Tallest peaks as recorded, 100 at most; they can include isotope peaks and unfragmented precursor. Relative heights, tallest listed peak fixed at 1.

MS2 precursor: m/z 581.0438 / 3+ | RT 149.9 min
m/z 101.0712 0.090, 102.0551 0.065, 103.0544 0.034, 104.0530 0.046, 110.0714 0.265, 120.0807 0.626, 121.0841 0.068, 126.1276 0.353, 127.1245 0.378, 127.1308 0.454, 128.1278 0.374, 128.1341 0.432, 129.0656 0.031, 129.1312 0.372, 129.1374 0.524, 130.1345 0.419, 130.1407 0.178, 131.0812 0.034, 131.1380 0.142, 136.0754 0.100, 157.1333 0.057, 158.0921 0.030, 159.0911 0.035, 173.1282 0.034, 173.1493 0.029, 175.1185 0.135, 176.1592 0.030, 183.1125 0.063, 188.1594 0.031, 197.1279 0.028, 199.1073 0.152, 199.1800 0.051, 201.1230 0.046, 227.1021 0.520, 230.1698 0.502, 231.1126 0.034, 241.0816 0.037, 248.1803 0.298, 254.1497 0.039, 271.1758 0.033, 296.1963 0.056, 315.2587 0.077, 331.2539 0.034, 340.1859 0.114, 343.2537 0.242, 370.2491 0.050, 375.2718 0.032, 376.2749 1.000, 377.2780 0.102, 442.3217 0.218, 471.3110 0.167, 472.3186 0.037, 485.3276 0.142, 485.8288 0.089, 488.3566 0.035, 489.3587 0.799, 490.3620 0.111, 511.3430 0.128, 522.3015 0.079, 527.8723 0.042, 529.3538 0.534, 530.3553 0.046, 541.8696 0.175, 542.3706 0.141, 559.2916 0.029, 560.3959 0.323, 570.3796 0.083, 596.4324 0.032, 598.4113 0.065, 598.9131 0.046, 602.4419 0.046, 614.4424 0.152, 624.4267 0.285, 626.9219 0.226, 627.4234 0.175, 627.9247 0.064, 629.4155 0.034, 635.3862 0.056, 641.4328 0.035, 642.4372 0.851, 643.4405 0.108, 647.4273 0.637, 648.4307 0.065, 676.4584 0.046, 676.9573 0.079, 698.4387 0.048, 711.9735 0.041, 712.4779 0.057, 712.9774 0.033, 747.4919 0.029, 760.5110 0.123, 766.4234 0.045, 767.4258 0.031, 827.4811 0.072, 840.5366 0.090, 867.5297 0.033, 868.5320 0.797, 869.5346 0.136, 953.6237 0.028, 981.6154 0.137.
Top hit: [TMT6plex]-LVSIPELLSAIK[TMT6plex] (confidence 0.99)
Calculated mass: 1740.1167 Da; Error: -4.1 ppm; Share of listed intensity explained: 72%; Bonds covered: 10 of 11; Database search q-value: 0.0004; Taxon: Mus musculus; Residues whose order the peaks leave open: P5-E6
Assignments: E immonium at 102.0551 | reporter ion at 126.1276 | reporter ion at 127.1245 | reporter ion at 127.1308 | reporter ion at 128.1278 | reporter ion at 128.1341 | reporter ion at 129.1312 | reporter ion at 129.1374 | reporter ion at 130.1345 | reporter ion at 130.1407 | reporter ion at 131.1380 | internal SI-CO at 173.1282 | internal SI-H2O at 183.1125 | internal PE-CO at 199.1073 | internal SI at 201.1230 | internal PE at 227.1021 | intact tag at 230.1698 | a1 at 315.2587 | internal IPE at 340.1859 | b1 at 343.2537 | y1 at 376.2749 | y1 M+1 at 377.2780 | b2 at 442.3217 | y2 at 489.3587 | y2 M+1 at 490.3620 | b3-H2O at 511.3430 | b3 at 529.3538 | b3 M+1 at 530.3553 | y3 at 560.3959 | a4 at 614.4424 | b4-H2O at 624.4267 | y4-H2O at 629.4155 | b4 at 642.4372 | b4 M+1 at 643.4405 | y4 at 647.4273 | y4 M+1 at 648.4307 | y5 at 760.5110 | a6 at 840.5366 | b6 at 868.5320 | b6 M+1 at 869.5346 | a7 at 953.6237 | b7 at 981.6154

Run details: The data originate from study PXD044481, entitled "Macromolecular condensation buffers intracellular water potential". The sample was taken from Mus musculus. Recorded for this sample: material: primary lung fibroblasts; tmt channels: control, hypoosmotic, hyperosmotic, low temperature, high temperature (duplicates) mixed in one run. Protease: trypsin. Instrument: Q Exactive (fragmentation by HCD).